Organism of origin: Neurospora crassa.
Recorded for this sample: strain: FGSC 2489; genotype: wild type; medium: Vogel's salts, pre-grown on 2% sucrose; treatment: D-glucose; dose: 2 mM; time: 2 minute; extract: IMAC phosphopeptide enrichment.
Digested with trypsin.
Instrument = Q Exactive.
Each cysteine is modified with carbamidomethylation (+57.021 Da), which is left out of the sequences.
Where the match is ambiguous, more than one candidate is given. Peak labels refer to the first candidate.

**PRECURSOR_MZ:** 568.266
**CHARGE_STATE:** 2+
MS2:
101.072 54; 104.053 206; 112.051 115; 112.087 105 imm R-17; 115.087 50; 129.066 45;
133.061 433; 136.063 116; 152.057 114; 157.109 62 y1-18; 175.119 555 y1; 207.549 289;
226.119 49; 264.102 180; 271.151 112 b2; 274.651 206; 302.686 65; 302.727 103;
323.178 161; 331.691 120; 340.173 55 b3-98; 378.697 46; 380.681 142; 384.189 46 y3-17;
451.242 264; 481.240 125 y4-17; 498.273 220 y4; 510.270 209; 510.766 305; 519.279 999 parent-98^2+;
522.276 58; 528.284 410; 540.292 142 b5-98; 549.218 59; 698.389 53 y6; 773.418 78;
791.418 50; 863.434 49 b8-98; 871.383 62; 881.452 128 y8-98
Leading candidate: RNS(ph)LSPPER
Reliability: more likely than not
Could also be: RNSLS(ph)PPER - less likely
Taxon: Neurospora crassa
Precursor neutral mass: 1134.517 Da